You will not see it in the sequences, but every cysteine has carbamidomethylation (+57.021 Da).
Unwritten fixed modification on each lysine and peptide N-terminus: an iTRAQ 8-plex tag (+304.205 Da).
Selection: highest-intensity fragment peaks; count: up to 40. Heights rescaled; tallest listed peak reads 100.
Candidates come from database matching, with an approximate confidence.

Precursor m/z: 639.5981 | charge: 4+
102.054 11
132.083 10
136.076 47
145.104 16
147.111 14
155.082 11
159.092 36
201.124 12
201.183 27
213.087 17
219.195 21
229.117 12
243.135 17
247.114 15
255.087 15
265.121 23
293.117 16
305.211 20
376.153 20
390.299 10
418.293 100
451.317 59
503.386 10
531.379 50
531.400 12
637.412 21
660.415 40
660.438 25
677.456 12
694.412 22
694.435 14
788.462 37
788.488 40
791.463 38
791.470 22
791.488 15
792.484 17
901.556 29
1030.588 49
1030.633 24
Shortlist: {"LLEQLEVEYETLPGWK": "secure"}
PTMs: only the fixed ones; Theoretical neutral mass: 2554.4144 Da; Error: -20.0 ppm; Intensity explained: 57%; Cleavages seen: 9 of 15; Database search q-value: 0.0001; Source protein: Adenylosuccinate synthetase, chloroplastic (PURA, A0A444ZJY2); Protein positions: 425-440; Protein's organism: Arachis hypogaea; Neutral mass: 2554.363 Da
Marked peaks: 451.317 -> y1, 694.412 -> y3, 791.470 -> y4, 418.293 -> b1, 531.379 -> b2, 660.415 -> b3, 788.488 -> b4, 901.556 -> b5, 1030.588 -> b6, 390.299 -> a1, 503.386 -> a2, 201.124 -> internal EV-28, 229.117 -> internal EV, 102.054 -> imm. E, 136.076 -> imm. Y, 159.092 -> imm. W, 305.211 -> intact tag

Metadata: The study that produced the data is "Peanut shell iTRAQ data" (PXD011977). Species of origin: Arachis hypogaea. The sample: run type: fraction series; material: shell; extract: high-pH reversed-phase peptide fraction; itraq channels: mixed treatment conditions. Enzyme used for proteolysis: trypsin. Spectra from TripleTOF 5600.